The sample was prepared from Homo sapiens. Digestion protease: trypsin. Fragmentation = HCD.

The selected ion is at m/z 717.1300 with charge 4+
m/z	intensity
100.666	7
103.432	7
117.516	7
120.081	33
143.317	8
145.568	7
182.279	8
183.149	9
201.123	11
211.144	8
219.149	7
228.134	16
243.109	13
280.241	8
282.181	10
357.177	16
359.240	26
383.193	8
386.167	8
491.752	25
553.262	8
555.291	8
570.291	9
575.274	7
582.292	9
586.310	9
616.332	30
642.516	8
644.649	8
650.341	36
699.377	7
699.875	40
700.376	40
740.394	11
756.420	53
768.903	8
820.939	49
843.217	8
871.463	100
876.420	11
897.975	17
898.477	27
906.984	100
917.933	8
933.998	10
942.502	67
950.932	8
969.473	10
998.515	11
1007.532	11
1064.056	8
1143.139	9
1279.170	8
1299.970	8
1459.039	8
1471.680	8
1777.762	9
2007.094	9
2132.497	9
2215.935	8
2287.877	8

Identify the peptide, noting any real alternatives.
LNEAAAGLNQAATELVQASRGTPQDLAR
Assignment confidence: secure

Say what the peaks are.
b_2 (228.134) | internal NQ (243.109) | b_3 (357.177) | y_3 (359.240) | internal NEAA (386.167) | b_6-NH3 (553.262) | b_6 (570.291) | y_11++ (586.310) | y_12++ (650.341) | y_6 (699.377) | y_13++ (699.875) | y_13++ M+1 (700.376) | b_8 (740.394) | y_14++ (756.420) | y_15++ (820.939) | y_16++ (871.463) | y_17-H2O++ (897.975) | y_17-NH3++ (898.477) | y_17++ (906.984) | y_18++ (942.502)